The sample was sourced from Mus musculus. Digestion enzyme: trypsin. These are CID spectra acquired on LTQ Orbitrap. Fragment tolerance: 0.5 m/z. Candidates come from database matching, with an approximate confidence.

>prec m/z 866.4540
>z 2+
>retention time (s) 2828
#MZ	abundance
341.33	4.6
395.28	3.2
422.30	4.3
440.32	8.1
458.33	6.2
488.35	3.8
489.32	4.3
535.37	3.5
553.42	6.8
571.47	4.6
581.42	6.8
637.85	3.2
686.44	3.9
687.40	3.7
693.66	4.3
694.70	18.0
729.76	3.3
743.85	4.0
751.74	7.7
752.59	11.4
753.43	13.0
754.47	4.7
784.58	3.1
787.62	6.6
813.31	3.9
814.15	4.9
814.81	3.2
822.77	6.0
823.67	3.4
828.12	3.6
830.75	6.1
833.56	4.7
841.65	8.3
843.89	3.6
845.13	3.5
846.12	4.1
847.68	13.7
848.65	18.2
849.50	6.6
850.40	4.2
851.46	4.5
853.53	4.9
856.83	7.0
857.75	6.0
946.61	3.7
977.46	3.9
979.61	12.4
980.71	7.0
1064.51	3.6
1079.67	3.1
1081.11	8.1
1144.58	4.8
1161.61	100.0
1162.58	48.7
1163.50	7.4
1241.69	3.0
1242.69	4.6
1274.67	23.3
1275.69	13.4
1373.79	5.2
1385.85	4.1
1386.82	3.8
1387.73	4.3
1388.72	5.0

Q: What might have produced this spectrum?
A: SASLVLPSYQHSDLSK (confidence 90%)

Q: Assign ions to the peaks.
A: 686.44: y6, 977.46: y8, 489.32: y8++, 1064.51: y9, 1161.61: y10, 581.42: y10++, 1274.67: y11, 1373.79: y12, 458.33: b5, 571.47: b6, 1385.85: b13, 1144.58: y10-NH3, 341.33: b4-H2O, 440.32: b5-H2O, 553.42: b6-H2O, 1242.69: a12, 1162.58: y10 isotope, 1275.69: y11 isotope, 1386.82: b13 isotope

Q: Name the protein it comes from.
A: Protein furry homolog (Fry, E9Q8I9), residues 2302 to 2317.

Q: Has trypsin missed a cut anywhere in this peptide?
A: None were missed.